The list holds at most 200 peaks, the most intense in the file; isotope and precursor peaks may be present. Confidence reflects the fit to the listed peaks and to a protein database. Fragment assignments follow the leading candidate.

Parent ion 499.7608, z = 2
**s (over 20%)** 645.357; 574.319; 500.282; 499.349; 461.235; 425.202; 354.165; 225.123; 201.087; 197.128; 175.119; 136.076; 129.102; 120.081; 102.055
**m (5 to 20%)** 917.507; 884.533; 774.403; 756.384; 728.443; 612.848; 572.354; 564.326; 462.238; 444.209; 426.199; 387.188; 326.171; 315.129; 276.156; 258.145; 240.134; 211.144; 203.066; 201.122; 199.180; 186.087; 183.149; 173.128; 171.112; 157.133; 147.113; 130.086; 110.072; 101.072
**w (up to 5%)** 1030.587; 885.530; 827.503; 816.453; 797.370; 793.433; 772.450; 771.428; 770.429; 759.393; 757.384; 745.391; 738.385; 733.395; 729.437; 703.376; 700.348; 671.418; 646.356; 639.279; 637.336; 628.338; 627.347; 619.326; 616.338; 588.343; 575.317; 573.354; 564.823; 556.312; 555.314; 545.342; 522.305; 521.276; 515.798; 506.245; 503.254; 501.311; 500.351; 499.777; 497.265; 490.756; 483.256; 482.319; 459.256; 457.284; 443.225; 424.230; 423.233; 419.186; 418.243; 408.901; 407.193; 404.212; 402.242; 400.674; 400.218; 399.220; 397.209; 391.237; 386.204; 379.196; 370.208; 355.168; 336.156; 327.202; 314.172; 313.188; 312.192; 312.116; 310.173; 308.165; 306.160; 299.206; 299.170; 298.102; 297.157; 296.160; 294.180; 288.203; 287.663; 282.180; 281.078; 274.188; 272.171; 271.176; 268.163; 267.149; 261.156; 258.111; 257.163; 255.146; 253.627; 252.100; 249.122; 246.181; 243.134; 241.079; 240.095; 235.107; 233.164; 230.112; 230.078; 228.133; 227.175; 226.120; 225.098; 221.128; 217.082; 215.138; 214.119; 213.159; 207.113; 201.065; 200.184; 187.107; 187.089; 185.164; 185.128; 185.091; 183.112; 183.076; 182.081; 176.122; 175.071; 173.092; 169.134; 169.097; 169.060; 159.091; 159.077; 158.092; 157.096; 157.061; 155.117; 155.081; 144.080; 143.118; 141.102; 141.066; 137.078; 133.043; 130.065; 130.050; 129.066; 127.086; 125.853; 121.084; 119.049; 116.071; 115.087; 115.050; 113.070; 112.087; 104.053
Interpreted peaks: 147.11 = y1 +K, 276.16 = y2 +E, 404.21 = y3 +Q, 461.24 = y4 +G, 574.32 = y5 +L, 287.66 = y5^2, 645.36 = y6 +A, 774.40 = y7 +E, 225.12 = b2 +[Gln->pyro-Glu]-QL, 354.17 = b3 +E, 425.20 = b4 +A, 129.10 = y1-H2O, 130.09 = y1-NH3, 258.15 = y2-H2O, 386.20 = y3-H2O, 387.19 = y3-NH3, 443.23 = y4-H2O, 444.21 = y4-NH3, 627.35 = y6-H2O, 756.38 = y7-H2O, 207.11 = b2-H2O, 336.16 = b3-H2O, 407.19 = b4-H2O, 197.13 = a2, 326.17 = a3, 397.21 = a4, 490.76 = p-H2O^2, 143.12 = int LG-CO, 157.13 = int AL-CO, 158.09 = int GQ-CO, 171.11 = int LG, 173.09 = int EA-CO, 183.08 = int EA-H2O, 185.13 = int AL, 186.09 = int GQ, 201.09 = int EA, 215.14 = int LE-CO, 243.13 = int LE, 296.16 = int LEA-H2O, 299.17 = int LGQ, 314.17 = int LEA, 315.13 = int GQE, 370.21 = int ALGQ, 101.07 = imm. Q, 102.06 = imm. E, 187.09 = int GQ isotope, 355.17 = b3 isotope, 462.24 = y4 isotope, 575.32 = y5 isotope, 646.36 = y6 isotope, 757.38 = y7-H2O isotope
Peptide: [Gln->pyro-Glu]-QLEALGQEK (prob. 99%)
PTMs: cyclisation to pyroglutamate on the N-terminus
Calculated mass: 997.5080 Da
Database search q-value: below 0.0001
Source protein: Keratin, type II cytoskeletal 8 (Krt8, P11679)
Residues: 156-164
Observed mass: 997.507 Da
Residues the ladder does not order: Q1-L2

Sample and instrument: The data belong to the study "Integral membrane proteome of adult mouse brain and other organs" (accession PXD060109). Source organism: Mus musculus. Experimental condition: genotype: wild type; material: spleen; extract: integral membrane fraction (carbonate-extracted); time: adult. The protein sample was treated with trypsin for digestion.